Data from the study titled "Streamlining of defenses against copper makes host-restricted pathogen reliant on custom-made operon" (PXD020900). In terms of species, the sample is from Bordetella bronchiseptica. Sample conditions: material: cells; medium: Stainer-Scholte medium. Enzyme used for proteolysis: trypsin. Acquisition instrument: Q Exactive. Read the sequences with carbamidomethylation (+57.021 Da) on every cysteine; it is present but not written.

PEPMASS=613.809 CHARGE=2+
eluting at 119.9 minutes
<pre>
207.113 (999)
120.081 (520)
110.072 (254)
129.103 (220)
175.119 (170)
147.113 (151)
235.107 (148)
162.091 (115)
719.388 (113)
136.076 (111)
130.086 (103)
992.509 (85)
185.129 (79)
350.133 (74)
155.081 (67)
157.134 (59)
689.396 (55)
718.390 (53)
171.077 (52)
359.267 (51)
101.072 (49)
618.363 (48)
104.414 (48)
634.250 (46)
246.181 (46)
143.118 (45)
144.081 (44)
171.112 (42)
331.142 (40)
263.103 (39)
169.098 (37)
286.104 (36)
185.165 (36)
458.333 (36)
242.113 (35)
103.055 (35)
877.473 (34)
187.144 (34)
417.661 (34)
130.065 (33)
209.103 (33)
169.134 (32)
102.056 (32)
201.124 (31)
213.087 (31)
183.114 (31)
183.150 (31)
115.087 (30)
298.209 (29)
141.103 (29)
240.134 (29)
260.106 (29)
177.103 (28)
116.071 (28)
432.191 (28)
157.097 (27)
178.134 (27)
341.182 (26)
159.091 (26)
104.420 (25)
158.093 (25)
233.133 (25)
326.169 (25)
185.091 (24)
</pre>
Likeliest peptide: SFDSTACVIVK
Assignment confidence: 0.99
Mods: only the fixed ones
Elemental formula: C53H87N13O18S
Calculated mass: 1225.6013 Da
From protein: Bifunctional purine biosynthesis protein PurH (purH, A0ABR4RB19)
Position in protein: 279-289
Taxon: Bordetella bronchiseptica
Ions assigned:
<pre>
207.113 (999) = a2
120.081 (520) = immonium F
110.072 (254) = ?
129.103 (220) = y1-H2O
175.119 (170) = ?
147.113 (151) = y1
235.107 (148) = b2
162.091 (115) = ?
719.388 (113) = ?
136.076 (111) = ?
130.086 (103) = y1-NH3
992.509 (85) = y9
185.129 (79) = ?
350.133 (74) = b3
155.081 (67) = ?
157.134 (59) = ?
689.396 (55) = y6
718.390 (53) = ?
171.077 (52) = ?
359.267 (51) = y3
101.072 (49) = ?
618.363 (48) = y5
104.414 (48) = ?
634.250 (46) = ?
246.181 (46) = y2
143.118 (45) = ?
144.081 (44) = ?
171.112 (42) = ?
331.142 (40) = int ACV
263.103 (39) = int FD
169.098 (37) = ?
286.104 (36) = ?
185.165 (36) = ?
458.333 (36) = y4
242.113 (35) = ?
103.055 (35) = ?
877.473 (34) = y8
187.144 (34) = ?
417.661 (34) = ?
130.065 (33) = ?
209.103 (33) = ?
169.134 (32) = ?
102.056 (32) = ?
201.124 (31) = ?
213.087 (31) = ?
183.114 (31) = ?
183.150 (31) = ?
115.087 (30) = ?
298.209 (29) = ?
141.103 (29) = ?
240.134 (29) = ?
260.106 (29) = int CV
177.103 (28) = ?
116.071 (28) = ?
432.191 (28) = int TACV
157.097 (27) = ?
178.134 (27) = ?
341.182 (26) = ?
159.091 (26) = ?
104.420 (25) = ?
158.093 (25) = ?
233.133 (25) = ?
326.169 (25) = ?
185.091 (24) = ?
</pre>